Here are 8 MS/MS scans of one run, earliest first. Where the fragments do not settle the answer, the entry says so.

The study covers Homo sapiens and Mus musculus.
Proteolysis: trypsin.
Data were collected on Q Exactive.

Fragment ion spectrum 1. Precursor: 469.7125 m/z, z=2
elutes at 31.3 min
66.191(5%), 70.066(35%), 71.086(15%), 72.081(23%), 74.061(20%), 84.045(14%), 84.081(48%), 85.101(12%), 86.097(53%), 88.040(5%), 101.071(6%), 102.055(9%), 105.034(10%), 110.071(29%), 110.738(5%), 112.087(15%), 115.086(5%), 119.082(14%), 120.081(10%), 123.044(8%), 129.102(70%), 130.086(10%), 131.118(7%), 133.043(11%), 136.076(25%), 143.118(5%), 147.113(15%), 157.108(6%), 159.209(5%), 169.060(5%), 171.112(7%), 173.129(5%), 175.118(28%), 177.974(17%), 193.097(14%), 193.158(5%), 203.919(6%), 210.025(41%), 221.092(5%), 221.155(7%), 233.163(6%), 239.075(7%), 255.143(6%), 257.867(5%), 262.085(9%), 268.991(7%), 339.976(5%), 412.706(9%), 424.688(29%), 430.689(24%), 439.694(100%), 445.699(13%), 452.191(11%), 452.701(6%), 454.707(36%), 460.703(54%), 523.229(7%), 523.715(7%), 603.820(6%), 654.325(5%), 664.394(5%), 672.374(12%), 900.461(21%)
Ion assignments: -
ID: unidentified

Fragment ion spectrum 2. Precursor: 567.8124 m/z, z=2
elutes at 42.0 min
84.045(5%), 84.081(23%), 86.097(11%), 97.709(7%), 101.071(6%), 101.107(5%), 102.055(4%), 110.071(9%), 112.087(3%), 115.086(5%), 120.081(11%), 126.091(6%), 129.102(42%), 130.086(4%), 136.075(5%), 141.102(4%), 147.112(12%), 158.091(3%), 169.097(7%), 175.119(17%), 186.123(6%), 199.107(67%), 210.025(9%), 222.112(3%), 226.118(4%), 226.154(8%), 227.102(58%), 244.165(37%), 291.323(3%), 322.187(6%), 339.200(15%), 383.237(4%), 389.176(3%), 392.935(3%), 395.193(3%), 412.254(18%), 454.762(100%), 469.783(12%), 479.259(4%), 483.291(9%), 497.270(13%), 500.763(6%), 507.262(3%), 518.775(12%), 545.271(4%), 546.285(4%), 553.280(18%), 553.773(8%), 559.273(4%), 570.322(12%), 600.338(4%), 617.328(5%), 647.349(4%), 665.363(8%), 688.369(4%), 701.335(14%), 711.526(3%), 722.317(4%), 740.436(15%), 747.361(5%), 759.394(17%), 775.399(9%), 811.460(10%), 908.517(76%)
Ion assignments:
147.11  y1
244.17  y2
412.25  y4
483.29  y5
570.32  y6
811.46  y8
908.52  y9
454.76  y9++
227.10  b2
395.19  b4
129.10  y1-H2O
130.09  y1-NH3
226.15  y2-H2O
199.11  a2
141.10  int(PA-CO)
169.10  int(PA)
339.20  int(PAK[Acetyl])
497.27  int(PAK[Acetyl]SA)
84.05  immonium E-H2O
84.08  immonium K-NH3
101.11  immonium K
102.06  immonium E
126.09  immonium K(ac)-NH3
ID: PEPAK[Acetyl]SAPAPK - 99%
Mods: acetylation on K5 | Theoretical neutral mass: 1133.6081 Da | Explained intensity: 65% | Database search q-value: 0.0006

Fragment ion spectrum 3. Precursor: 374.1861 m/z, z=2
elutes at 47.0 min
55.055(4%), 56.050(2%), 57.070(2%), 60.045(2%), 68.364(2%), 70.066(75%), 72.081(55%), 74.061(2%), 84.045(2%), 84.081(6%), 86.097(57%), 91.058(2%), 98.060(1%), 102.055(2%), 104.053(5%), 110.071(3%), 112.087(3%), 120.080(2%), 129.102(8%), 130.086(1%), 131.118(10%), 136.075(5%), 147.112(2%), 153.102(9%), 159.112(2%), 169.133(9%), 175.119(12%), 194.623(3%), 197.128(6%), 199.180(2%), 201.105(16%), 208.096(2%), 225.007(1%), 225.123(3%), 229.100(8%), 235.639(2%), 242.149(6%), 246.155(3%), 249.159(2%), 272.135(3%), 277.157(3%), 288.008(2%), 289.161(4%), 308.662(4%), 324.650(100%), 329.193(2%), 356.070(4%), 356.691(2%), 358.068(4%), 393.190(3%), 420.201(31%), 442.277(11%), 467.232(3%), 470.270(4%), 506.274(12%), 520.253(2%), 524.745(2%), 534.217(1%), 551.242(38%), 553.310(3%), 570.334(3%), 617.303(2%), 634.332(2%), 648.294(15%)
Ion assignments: -
ID: unidentified

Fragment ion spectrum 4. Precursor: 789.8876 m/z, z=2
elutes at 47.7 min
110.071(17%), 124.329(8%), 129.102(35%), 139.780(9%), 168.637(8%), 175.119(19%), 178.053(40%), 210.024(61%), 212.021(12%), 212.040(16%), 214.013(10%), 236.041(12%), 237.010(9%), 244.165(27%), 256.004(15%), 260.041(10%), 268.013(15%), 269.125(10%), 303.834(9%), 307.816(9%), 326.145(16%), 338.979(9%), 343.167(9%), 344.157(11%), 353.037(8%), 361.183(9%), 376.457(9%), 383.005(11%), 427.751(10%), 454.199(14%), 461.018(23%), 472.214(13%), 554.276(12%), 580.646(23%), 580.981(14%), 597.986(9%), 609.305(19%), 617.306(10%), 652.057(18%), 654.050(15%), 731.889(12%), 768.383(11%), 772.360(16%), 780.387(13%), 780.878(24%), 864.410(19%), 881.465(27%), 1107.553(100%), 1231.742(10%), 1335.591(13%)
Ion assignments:
244.17  y2
881.47  y7
1107.55  y9
554.28  y9++
344.16  b5
472.21  b6
1335.59  b13
129.10  y1-H2O
609.31  y10-H2O++
326.15  b5-H2O
454.20  b6-H2O
780.88  precursor-H2O++
110.07  immonium H
ID: GAGSAQPEPQHFQPK - 65% / another sequence or form - 35%

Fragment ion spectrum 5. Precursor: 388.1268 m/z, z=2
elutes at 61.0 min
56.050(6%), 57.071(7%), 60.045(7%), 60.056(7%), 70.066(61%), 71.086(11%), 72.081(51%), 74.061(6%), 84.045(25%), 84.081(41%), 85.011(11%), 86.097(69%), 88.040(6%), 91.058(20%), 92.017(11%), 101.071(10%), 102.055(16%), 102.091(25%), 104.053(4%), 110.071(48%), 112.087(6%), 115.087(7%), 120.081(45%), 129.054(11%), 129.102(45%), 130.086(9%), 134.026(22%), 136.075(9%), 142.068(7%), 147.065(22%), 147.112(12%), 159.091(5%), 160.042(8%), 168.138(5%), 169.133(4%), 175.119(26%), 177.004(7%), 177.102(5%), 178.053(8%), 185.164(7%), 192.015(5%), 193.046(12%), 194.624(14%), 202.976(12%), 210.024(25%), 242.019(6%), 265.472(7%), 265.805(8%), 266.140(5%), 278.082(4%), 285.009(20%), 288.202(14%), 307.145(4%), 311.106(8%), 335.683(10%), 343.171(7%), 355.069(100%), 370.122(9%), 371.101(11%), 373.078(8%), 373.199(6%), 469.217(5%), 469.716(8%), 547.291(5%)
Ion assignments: -
ID: no reliable match

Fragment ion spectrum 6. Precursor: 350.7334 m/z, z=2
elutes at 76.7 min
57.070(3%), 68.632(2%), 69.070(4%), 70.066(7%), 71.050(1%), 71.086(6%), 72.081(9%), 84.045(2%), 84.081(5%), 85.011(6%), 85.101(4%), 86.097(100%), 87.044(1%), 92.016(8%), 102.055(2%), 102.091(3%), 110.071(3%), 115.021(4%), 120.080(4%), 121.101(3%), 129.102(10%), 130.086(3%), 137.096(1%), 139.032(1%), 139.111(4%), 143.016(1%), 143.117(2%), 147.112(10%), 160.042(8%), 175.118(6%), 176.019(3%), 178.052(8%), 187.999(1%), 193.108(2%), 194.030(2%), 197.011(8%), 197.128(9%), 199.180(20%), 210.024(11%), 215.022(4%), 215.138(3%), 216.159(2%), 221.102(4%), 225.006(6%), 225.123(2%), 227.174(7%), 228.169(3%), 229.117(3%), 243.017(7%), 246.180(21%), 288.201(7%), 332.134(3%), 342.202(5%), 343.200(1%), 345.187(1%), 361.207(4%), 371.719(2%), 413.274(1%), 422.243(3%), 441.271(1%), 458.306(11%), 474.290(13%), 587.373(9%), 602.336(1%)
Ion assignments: -
ID: unassigned

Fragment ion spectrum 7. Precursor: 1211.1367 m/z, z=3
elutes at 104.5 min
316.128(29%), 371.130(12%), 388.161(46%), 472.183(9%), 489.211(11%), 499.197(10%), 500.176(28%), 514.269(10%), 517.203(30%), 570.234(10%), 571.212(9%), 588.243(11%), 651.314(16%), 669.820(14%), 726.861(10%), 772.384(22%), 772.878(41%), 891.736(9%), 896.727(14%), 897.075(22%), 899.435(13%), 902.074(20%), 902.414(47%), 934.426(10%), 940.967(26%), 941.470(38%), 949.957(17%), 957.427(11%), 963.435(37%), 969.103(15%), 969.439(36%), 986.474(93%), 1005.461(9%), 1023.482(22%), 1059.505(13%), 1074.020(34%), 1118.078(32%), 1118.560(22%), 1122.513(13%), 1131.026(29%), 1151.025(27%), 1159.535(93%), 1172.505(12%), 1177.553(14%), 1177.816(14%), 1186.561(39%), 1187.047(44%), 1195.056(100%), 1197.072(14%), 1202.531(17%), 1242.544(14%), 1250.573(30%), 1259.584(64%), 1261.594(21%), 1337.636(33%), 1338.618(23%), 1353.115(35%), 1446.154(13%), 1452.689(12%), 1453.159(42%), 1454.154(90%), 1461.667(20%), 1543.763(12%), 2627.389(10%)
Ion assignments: -
ID: no reliable match

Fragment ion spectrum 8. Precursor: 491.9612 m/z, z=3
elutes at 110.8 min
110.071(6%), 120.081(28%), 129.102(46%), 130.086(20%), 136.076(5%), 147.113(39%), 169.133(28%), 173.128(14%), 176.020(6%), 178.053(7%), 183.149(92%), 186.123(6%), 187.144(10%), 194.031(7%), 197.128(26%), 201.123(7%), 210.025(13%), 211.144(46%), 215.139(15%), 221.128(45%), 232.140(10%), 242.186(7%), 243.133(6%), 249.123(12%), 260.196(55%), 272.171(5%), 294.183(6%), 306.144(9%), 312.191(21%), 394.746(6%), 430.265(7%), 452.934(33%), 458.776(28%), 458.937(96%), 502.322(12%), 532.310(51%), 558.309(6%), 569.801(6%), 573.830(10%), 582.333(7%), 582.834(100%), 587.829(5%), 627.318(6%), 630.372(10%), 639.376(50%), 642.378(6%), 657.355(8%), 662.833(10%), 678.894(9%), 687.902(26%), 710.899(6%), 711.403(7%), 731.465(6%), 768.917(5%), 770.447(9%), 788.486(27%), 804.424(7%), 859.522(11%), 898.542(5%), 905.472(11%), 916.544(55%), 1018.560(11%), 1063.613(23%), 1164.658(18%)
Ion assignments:
147.11  y1
260.20  y2
573.83  y10++
630.37  y11++
215.14  b2
804.42  b7
129.10  y1-H2O
130.09  y1-NH3
242.19  y2-H2O
197.13  b2-H2O
187.14  a2
ID: TLLTKC[Carbamidomethyl]SLLPSLK - 80% / another sequence or form - 20%